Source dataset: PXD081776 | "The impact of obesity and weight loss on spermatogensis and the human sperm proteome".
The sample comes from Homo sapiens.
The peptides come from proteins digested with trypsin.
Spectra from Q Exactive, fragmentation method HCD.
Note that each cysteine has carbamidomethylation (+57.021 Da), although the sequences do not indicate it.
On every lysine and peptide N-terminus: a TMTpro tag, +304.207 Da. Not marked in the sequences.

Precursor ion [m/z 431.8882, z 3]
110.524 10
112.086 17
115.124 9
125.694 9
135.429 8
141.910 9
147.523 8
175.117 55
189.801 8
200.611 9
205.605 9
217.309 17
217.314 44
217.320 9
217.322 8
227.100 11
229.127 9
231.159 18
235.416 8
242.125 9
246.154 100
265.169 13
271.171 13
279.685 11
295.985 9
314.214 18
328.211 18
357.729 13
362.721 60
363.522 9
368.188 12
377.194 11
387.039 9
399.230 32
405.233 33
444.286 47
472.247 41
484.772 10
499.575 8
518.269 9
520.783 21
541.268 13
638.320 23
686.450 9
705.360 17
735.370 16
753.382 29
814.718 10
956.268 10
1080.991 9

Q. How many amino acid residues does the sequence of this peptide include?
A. Residue count: 8.

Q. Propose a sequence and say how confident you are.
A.
- RPPS[Phospho]PEAR (0.99)

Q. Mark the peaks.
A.
mz,ion
246.15,y2
362.72,b4-H3PO4(2+)
175.12,y1
472.25,y4
399.23,prec-H3PO4(3+)
638.32,y6-H3PO4
231.16,b1(2+)
328.21,b3(2+)
112.09,imm. R-NH3
735.37,y7-H3PO4
541.27,y5-H3PO4
271.17,b2-NH3(2+)
368.19,y7-H3PO4(2+)
279.69,b2(2+)
227.10,internal PE
229.13,y2-NH3

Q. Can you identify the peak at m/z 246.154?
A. Ion: y2. m/z: 246.154. Corresponds to the last 2 residues (AR), charge 1+.

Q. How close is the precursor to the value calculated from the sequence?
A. Theory gives m/z 431.8927; the error is then -10.4 ppm.